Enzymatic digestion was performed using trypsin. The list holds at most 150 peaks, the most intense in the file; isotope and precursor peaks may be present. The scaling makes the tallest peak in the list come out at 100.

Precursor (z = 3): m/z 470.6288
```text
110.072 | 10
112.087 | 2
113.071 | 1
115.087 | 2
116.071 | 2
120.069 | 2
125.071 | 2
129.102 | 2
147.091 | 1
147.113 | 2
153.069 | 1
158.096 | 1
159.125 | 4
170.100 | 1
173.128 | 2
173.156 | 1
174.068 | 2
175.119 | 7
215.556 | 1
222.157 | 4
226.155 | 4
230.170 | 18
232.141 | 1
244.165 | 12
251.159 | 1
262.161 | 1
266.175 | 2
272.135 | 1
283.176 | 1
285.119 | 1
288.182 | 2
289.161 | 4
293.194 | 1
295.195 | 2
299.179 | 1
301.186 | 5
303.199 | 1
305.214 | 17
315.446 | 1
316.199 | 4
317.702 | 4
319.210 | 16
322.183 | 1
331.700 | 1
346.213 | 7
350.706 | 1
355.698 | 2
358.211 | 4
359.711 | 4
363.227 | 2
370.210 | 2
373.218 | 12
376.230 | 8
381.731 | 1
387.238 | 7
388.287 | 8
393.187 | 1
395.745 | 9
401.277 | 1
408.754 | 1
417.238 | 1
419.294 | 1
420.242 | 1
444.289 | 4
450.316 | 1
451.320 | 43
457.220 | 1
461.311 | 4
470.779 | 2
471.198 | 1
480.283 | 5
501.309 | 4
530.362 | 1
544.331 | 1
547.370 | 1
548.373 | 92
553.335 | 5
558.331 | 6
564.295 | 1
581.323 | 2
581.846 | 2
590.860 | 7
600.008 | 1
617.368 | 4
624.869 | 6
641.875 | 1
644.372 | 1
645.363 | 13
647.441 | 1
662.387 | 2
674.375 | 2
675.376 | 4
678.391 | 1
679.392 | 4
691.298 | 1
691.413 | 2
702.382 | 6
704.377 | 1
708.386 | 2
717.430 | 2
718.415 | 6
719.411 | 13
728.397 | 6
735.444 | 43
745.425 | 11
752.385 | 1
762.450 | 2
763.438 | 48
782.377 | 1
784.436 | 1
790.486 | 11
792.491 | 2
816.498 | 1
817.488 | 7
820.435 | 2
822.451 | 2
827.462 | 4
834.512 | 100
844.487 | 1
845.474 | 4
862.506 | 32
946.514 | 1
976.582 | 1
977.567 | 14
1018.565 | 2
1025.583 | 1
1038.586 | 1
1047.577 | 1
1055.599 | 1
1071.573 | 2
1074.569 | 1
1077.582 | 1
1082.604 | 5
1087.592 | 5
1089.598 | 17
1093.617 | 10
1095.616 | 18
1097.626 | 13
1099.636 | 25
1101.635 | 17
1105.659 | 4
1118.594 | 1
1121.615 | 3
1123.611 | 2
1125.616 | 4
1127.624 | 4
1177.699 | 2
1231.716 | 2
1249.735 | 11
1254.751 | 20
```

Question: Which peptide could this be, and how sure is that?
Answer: [+304.2071]-RGGSTVPK[+304.2071] [99%]

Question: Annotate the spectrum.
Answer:
112.087: R-17 immonium
251.159: b2-17^2+
266.175: y2-17^2+
288.182: b3^2+
305.214: cleaved tag
331.700: b4^2+
373.218: b5-18^2+
451.320: y1
461.311: b1
480.283: b7^2+
501.309: b2-17
530.362: y2-18
548.373: y2
558.331: b3-17
645.363: b4-17
647.441: y3
662.387: b4
735.444: a5
745.425: b5-18
763.438: b5
834.512: a6
844.487: b6-18
845.474: b6-17
862.506: b6

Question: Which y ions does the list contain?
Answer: y1, y2 and y3.